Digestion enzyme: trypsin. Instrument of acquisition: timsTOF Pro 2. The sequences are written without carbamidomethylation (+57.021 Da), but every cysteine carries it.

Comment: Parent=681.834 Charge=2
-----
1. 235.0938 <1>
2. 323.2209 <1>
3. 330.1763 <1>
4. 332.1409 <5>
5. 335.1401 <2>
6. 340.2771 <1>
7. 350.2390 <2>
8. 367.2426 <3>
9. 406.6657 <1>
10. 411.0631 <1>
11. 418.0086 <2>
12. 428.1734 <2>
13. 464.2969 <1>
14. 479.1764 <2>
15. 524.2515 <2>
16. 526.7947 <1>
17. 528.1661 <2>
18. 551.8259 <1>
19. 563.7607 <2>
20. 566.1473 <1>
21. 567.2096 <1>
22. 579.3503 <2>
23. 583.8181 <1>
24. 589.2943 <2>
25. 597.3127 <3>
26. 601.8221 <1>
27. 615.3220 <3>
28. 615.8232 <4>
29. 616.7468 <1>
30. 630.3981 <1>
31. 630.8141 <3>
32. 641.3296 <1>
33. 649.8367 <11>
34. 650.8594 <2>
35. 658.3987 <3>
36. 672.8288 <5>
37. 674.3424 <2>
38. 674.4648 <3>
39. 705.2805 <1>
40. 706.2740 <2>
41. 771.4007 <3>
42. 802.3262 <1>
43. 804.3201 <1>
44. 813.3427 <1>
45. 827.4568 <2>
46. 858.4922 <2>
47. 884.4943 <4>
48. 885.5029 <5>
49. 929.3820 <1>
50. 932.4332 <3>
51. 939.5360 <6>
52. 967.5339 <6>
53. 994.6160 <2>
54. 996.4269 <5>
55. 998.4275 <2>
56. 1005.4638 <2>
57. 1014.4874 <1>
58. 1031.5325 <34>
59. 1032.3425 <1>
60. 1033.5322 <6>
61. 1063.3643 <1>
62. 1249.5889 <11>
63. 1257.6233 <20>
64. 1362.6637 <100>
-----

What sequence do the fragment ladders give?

Precursor neutral mass is 1361.653 Da (m/z 681.834, charge state 2+).

y ladder, read from the C-terminal end, beginning with water plus a proton (19.018):
y2 235.0938: +216.0760 = a gap that may be D + T, or E + S (this step gives no order)
y3 332.1409: +97.0471 = P
y4 479.1764: +147.0355 = M(+15.99)
y6 705.2805: +226.1041 = a gap that may be E + P (this step gives no order)
y7 802.3262: +97.0457 = P
y9 996.4269: +194.1007 = a mass that would fit P + P
y11 1249.5889: +253.1620 = a gap that may be P + R (this step gives no order)
Whole peptide (MH+) minus the last y ion: 113.07 = L/I

From a start of one proton (1.007), the b ions read from the N-terminal end:
b ion 367.2426: +366.2353 = a gap, not read here
b ion 464.2969: +97.0543 = P
b ion 658.3987: +194.1018 = a mass that would fit P + P
b ion 884.4943: +226.0956 = a gap that may be E + P (this step gives no order)
b ion 1031.5325: +147.0382 = M(+15.99)
b ion 1257.6233: +226.0908 = a gap that may be E + P (this step gives no order)
What is left from the last b ion to MH+ less water: 87.03 = S

From b 464.2969, y 802.3262 and the neutral mass: 97.04 = P
From b 1257.6233, y 235.0938 and the neutral mass: 129.05 = E

These singly charged ions give only part of the sequence: L{253.1620}PPP{226.0956}M[+15.9949]PES. Leu and Ile weigh the same, so both are written L.

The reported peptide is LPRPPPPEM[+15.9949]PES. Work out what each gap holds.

- PR: calculated 253.154, observed 253.1620
- PE: calculated 226.095, observed 226.0956
Total: 1361.665 Da calculated, 1361.653 Da from the precursor.

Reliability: 99%
Identified fragments: 235.09 = y2+, 332.14 = y3+, 479.18 = y4+, 705.28 = y6+, 802.33 = y7+, 996.43 = y9+, 1249.59 = y11+, 367.24 = b3+, 464.30 = b4+, 658.40 = b6+, 884.49 = b8+, 1031.53 = b9+, 1257.62 = b11+, 932.43 = y9-CH4SO+, 967.53 = b9-CH4SO+, 1014.49 = b9-NH3+, 649.84 = prec-CH4SO++, 672.83 = prec-H2O++, 1362.66 = prec+